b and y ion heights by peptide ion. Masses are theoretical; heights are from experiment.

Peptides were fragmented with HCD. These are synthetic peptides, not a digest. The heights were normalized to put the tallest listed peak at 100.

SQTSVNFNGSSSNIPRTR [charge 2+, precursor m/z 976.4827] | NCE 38
175.12 ... 38 = y1; 216.10 ... 100 = b2; 276.17 ... 24 = y2; 317.15 ... 31 = b3; 529.32 ... 32 = y4
594.81 ... 6 = y11^2; 668.34 ... 11 = y12^2; 725.36 ... 18 = y13^2; 774.90 ... 7 = y14^2; 818.41 ... 7 = y15^2
868.94 ... 29 = y16^2; 1074.57 ... 8 = y10; 1335.68 ... 8 = y12; 1449.72 ... 7 = y13

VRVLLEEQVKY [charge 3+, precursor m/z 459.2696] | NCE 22
182.08 ... 37 = y1; 234.67 ... 8 = b4^2; 256.18 ... 4 = b2; 269.16 ... 4 = y4^2; 291.21 ... 12 = b5^2
310.18 ... 45 = y2; 333.68 ... 5 = y5^2; 355.25 ... 10 = b3; 355.73 ... 19 = b6^2; 398.20 ... 5 = y6^2
409.24 ... 25 = y3; 420.25 ... 12 = b7^2; 454.74 ... 4 = y7^2; 468.33 ... 100 = b4; 484.28 ... 8 = b8^2
511.28 ... 6 = y8^2; 533.82 ... 4 = b9^2; 537.30 ... 31 = y4; 581.41 ... 74 = b5; 597.86 ... 3 = b10^2
638.87 ... 1 = y10^2; 666.35 ... 50 = y5; 710.46 ... 40 = b6; 795.39 ... 33 = y6; 839.50 ... 11 = b7
908.47 ... 5 = y7; 967.56 ... 7 = b8; 1066.63 ... 14 = b9

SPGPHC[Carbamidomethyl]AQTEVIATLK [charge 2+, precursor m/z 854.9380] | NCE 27
147.11 ... 9 = y1; 361.24 ... 14 = y3; 432.28 ... 10 = y4; 533.22 ... 11 = b10^2; 582.76 ... 30 = b11^2
639.30 ... 14 = b12^2; 674.82 ... 14 = b13^2; 685.86 ... 17 = y12^2; 734.38 ... 26 = y13^2; 762.90 ... 100 = y14^2
811.42 ... 19 = y15^2; 1073.62 ... 13 = y10; 1164.51 ... 17 = b11; 1233.65 ... 12 = y11; 1348.63 ... 8 = b13
1524.78 ... 13 = y14

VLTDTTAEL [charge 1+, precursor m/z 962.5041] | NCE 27
213.16 ... 51 = b2; 314.21 ... 42 = b3; 429.23 ... 46 = b4; 530.28 ... 71 = b5; 534.28 ... 45 = y5
631.33 ... 77 = b6; 702.37 ... 100 = b7; 831.41 ... 62 = b8

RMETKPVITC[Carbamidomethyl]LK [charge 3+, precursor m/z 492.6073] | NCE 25
147.11 ... 6 = y1; 260.20 ... 2 = y2; 288.15 ... 1 = b2; 323.67 ... 4 = b5^2; 372.20 ... 15 = b6^2
415.74 ... 100 = y7^2; 417.19 ... 16 = b3; 420.23 ... 3 = y3; 421.73 ... 18 = b7^2; 478.27 ... 6 = b8^2
479.79 ... 2 = y8^2; 518.24 ... 29 = b4; 521.28 ... 18 = y4; 528.80 ... 1 = b9^2; 530.32 ... 6 = y9^2
608.81 ... 5 = b10^2; 634.36 ... 47 = y5; 646.33 ... 78 = b5; 660.36 ... 1 = y11^2; 665.35 ... 4 = b11^2
733.43 ... 19 = y6; 830.48 ... 45 = y7; 842.46 ... 1 = b7; 955.54 ... 1 = b8; 1059.62 ... 1 = y9

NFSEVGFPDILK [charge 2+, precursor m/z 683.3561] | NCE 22
147.11 ... 5 = y1; 260.20 ... 7 = y2; 262.12 ... 70 = b2; 349.15 ... 10 = b3; 373.28 ... 2 = y3
444.76 ... 1 = y8^2; 478.19 ... 26 = b4; 488.31 ... 1 = y4; 509.28 ... 1 = y9^2; 552.80 ... 3 = y10^2
577.26 ... 26 = b5; 585.36 ... 34 = y5; 626.33 ... 8 = y11^2; 634.28 ... 6 = b6; 732.43 ... 18 = y6
781.35 ... 9 = b7; 789.45 ... 100 = y7; 888.52 ... 47 = y8; 993.43 ... 1 = b9; 1017.56 ... 24 = y9
1104.59 ... 91 = y10; 1106.52 ... 3 = b10; 1219.60 ... 3 = b11; 1251.66 ... 1 = y11

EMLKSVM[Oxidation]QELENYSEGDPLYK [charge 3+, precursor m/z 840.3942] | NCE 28
147.11 ... 17 = y1; 261.09 ... 15 = b2; 310.18 ... 26 = y2; 520.31 ... 100 = y4; 546.76 ... 22 = b9^2
692.36 ... 48 = y6; 806.37 ... 20 = b13^2; 821.40 ... 32 = y7; 835.41 ... 13 = b7; 908.44 ... 86 = y8
963.46 ... 13 = b8; 1071.50 ... 24 = y9; 1073.50 ... 14 = y18^2; 1092.51 ... 27 = b9; 1130.05 ... 10 = y19^2
1185.54 ... 38 = y10; 1314.58 ... 18 = y11; 1334.63 ... 12 = b11; 1448.68 ... 9 = b12

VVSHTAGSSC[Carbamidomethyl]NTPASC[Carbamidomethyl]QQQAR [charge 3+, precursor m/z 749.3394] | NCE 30
175.12 ... 7 = y1; 199.14 ... 7 = b2; 246.16 ... 9 = y2; 374.21 ... 10 = y3; 395.68 ... 4 = y6^2
423.24 ... 3 = b4; 502.27 ... 9 = y4; 523.25 ... 62 = y9^2; 550.74 ... 6 = b11^2; 573.77 ... 4 = y10^2
595.32 ... 6 = b6; 601.27 ... 23 = b12^2; 630.33 ... 11 = y5; 652.34 ... 5 = b7; 739.37 ... 5 = b8
790.36 ... 17 = y6; 826.41 ... 4 = b9; 877.39 ... 37 = y7; 948.43 ... 15 = y8; 986.44 ... 12 = b10
1045.48 ... 100 = y9; 1100.48 ... 10 = b11; 1146.53 ... 4 = y10; 1201.53 ... 12 = b12; 1260.57 ... 3 = y11

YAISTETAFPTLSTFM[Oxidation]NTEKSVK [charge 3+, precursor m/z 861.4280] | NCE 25
147.11 ... 15 = y1; 235.11 ... 100 = b2; 246.18 ... 7 = y2; 333.21 ... 7 = y3; 348.19 ... 31 = b3
435.22 ... 16 = b4; 700.86 ... 7 = y12^2; 751.38 ... 31 = y13^2; 766.36 ... 12 = b7; 799.91 ... 51 = y14^2
873.44 ... 43 = y15^2; 908.96 ... 43 = y16^2; 952.48 ... 9 = y8; 959.48 ... 62 = y17^2; 1024.01 ... 57 = y18^2
1074.53 ... 47 = y19^2; 1099.55 ... 10 = y9; 1118.05 ... 88 = y20^2; 1174.59 ... 33 = y21^2; 1598.81 ... 19 = y14

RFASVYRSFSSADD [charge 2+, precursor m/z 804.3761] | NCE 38
134.04 ... 7 = y1; 249.07 ... 26 = y2; 304.18 ... 3 = b2; 320.11 ... 5 = y3; 375.21 ... 3 = b3
440.74 ... 23 = b7^2; 462.25 ... 6 = b4; 484.26 ... 7 = b8^2; 557.79 ... 3 = b9^2; 561.31 ... 23 = b5
601.31 ... 5 = b10^2; 644.83 ... 7 = b11^2; 680.34 ... 9 = b12^2; 724.38 ... 22 = b6; 737.86 ... 100 = b13^2
884.37 ... 2 = y8; 1047.44 ... 7 = y9; 1146.51 ... 5 = y10; 1233.54 ... 10 = y11; 1304.58 ... 16 = y12
1451.64 ... 13 = y13